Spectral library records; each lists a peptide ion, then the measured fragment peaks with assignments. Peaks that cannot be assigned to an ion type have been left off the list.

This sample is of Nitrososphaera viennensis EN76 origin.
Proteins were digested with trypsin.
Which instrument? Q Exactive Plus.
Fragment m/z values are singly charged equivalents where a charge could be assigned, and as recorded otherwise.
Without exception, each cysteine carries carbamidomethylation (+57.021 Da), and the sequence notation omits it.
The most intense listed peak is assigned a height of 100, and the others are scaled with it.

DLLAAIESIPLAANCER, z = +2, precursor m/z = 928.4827
175.12|2.7 y1
185.13|2.6 int(LA)
201.12|5.6 a2
229.12|15.6 b2
256.16|2.4 int(LAA)
342.20|19.2 b3
413.24|18.3 b4
456.28|3.2 a5
466.27|1.2 b5-H2O
484.28|28.1 b5
578.23|1.5 y4
597.36|3.9 b6
649.27|2.3 y5
930.45|100.0 y8
1043.53|8.4 y9
1130.56|16.9 y10
1259.61|29.6 y11
1372.68|9.2 y12
1443.74|5.7 y13
Chance of being right: 0.99

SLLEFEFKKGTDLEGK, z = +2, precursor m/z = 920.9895
129.10|10.1 y1-H2O
147.11|3.0 y1
173.13|24.3 a2
201.12|31.5 b2
204.13|23.1 y2
243.13|8.4 int(LE)
276.17|3.0 int(FK)
314.21|16.0 b3
315.17|8.6 y3-H2O
333.17|4.5 y3
443.25|7.4 b4
446.26|11.4 y4
719.36|17.6 b6
764.38|2.1 y13 2+
820.92|2.4 y14 2+
847.45|11.0 y8
975.55|3.7 y9
1122.62|15.0 b9
1251.67|4.0 y11
1395.72|3.6 b12
1398.74|4.6 y12
1527.76|5.4 y13
1840.97|100.0 precursor
Chance of being right: 0.99